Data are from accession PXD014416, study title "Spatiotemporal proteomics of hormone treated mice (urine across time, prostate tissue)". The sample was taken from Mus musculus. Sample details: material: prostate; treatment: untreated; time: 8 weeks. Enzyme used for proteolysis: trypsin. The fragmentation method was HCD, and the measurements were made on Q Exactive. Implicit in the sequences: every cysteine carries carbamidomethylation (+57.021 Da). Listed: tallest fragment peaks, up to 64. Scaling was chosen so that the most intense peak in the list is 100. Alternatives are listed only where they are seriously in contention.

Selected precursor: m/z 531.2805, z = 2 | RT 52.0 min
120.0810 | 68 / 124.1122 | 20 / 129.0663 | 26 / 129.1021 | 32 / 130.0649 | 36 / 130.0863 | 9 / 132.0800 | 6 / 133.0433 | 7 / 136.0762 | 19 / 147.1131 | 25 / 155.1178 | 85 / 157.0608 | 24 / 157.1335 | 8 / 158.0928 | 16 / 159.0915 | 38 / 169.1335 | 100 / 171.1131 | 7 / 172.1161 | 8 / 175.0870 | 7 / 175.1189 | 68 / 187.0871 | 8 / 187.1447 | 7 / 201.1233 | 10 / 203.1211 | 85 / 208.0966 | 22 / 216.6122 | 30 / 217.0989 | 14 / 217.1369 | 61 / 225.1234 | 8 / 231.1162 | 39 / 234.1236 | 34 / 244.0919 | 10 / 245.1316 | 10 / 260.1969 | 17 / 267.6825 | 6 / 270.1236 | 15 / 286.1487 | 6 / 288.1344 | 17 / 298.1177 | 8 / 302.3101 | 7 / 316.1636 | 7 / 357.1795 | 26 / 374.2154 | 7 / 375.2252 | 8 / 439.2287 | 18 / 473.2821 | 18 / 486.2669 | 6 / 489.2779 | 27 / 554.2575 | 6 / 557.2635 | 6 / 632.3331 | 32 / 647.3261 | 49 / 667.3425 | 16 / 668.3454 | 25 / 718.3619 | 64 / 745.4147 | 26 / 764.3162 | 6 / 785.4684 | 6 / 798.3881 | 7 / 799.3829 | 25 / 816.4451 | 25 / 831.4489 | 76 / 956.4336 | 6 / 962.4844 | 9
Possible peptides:
#1 VMLASWAQR - 99%
Mods: none; Calculated mass: 1060.5488 Da; Precursor error: -2.2 ppm; Share of listed intensity explained: 30%; Backbone bonds with an ion: 6 of 8; Source protein: Ribosyldihydronicotinamide dehydrogenase [quinone] (Nqo2, Q9JI75)
What each peak is:
120.0810 | 68 n/a / 124.1122 | 20 n/a / 129.0663 | 26 n/a / 129.1021 | 32 n/a / 130.0649 | 36 n/a / 130.0863 | 9 n/a / 132.0800 | 6 n/a / 133.0433 | 7 n/a / 136.0762 | 19 n/a / 147.1131 | 25 n/a / 155.1178 | 85 n/a / 157.0608 | 24 n/a / 157.1335 | 8 n/a / 158.0928 | 16 y1-17 / 159.0915 | 38 imm W / 169.1335 | 100 n/a / 171.1131 | 7 n/a / 172.1161 | 8 n/a / 175.0870 | 7 n/a / 175.1189 | 68 y1 / 187.0871 | 8 n/a / 187.1447 | 7 n/a / 201.1233 | 10 n/a / 203.1211 | 85 a2 / 208.0966 | 22 n/a / 216.6122 | 30 n/a / 217.0989 | 14 n/a / 217.1369 | 61 n/a / 225.1234 | 8 n/a / 231.1162 | 39 b2 / 234.1236 | 34 n/a / 244.0919 | 10 n/a / 245.1316 | 10 n/a / 260.1969 | 17 n/a / 267.6825 | 6 n/a / 270.1236 | 15 n/a / 286.1487 | 6 y2-17 / 288.1344 | 17 n/a / 298.1177 | 8 n/a / 302.3101 | 7 n/a / 316.1636 | 7 n/a / 357.1795 | 26 n/a / 374.2154 | 7 y3 / 375.2252 | 8 n/a / 439.2287 | 18 n/a / 473.2821 | 18 n/a / 486.2669 | 6 n/a / 489.2779 | 27 n/a / 554.2575 | 6 n/a / 557.2635 | 6 n/a / 632.3331 | 32 n/a / 647.3261 | 49 y5 / 667.3425 | 16 n/a / 668.3454 | 25 n/a / 718.3619 | 64 y6 / 745.4147 | 26 n/a / 764.3162 | 6 n/a / 785.4684 | 6 n/a / 798.3881 | 7 n/a / 799.3829 | 25 n/a / 816.4451 | 25 n/a / 831.4489 | 76 y7 / 956.4336 | 6 n/a / 962.4844 | 9 y8